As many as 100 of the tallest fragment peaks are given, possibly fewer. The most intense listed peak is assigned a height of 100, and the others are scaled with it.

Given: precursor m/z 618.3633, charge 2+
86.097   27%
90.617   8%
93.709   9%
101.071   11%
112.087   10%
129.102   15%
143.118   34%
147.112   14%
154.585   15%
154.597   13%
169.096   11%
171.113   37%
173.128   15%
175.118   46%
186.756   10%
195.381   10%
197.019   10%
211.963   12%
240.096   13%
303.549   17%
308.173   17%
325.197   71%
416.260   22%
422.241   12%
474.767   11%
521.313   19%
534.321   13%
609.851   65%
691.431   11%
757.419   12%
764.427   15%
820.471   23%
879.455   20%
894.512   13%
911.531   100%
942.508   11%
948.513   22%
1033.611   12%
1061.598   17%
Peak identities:
175.118,y1 +R
416.260,y3 +QL
911.531,y8
534.321,y9²⁺ +R
169.096,b2 +PA
325.197,b3 +R
521.313,b5 +PV
691.431,b7 +GL
820.471,b8 +E
948.513,b9 +Q
474.767,b9²⁺
1061.598,b10 +L
894.512,y8-NH3
308.173,b3-NH3
1033.611,a10
609.851,precursor-NH3²⁺
143.118,internal-GL-CO
171.113,internal-GL
86.097,Imm-L/I
101.071,Imm-Q
112.087,Imm-R-NH3
Possible peptides:
- PARPVGLEQLR: 99%
Calculated monoisotopic mass: 1234.7146 Da | Protein: Acireductone dioxygenase (ADI1, Q3ZBL1) | Residues: 22-32 | Protein's organism: Bos taurus | Observed mass: 1234.712 Da | Cleavage: one end was not made by the enzyme | Residues whose order the peaks leave open: P1-A2, P4-V5, G6-L7

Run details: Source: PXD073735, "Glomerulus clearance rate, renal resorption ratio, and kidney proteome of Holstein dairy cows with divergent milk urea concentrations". The biological source of the sample is Bos taurus. Sample details: strain: German Holstein; material: kidney cortex and medulla; medium: total mixed ration, 15% crude protein. The digest was prepared with trypsin. These spectra were measured on Q Exactive HF.